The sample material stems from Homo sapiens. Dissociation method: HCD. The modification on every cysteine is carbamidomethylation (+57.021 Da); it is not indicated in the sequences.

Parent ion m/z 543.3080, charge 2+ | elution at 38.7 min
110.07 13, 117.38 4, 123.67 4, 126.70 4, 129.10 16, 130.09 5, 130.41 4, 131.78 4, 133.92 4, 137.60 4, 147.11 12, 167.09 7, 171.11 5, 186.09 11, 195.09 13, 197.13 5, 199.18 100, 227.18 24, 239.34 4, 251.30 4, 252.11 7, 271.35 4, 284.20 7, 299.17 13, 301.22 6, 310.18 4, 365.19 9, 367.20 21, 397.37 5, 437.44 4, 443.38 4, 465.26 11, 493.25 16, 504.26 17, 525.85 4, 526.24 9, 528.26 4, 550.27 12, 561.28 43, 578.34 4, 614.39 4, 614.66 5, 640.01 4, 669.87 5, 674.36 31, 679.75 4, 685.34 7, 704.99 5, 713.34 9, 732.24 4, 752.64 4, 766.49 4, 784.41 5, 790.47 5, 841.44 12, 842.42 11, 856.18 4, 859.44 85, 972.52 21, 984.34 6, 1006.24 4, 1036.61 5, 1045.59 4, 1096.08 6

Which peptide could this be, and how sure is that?
ILGQIGHGYK [almost certain, 99%]

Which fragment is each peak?
* 199.18 = a(2)
* 859.44 = y(8)
* 561.28 = y(5)
* 674.36 = y(6)
* 227.18 = b(2)
* 972.52 = y(9)
* 367.20 = y(3)
* 504.26 = y(4)
* 129.10 = y(1)-H2O
* 195.09 = int. GH
* 299.17 = int. LGQ
* 110.07 = immonium H
* 147.11 = y(1)
* 186.09 = int. GQ
* 842.42 = y(8)-NH3
* 365.19 = int. IGHG
* 284.20 = b(3)
* 252.11 = int. GHG
* 167.09 = int. GH-CO
* 171.11 = int. LG
* 130.09 = y(1)-NH3
* 310.18 = y(2)

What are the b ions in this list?
b2 and b3.

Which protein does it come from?
Short/branched chain specific acyl-CoA dehydrogenase, mitochondrial (ACADSB, P45954), residues 275 to 284.

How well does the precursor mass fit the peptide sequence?
We calculate m/z 543.3087, so the error is -1.4 ppm.

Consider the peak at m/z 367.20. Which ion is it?
m/z 367.20 represents y(3), namely the last 3 residues (GYK), charge 1+.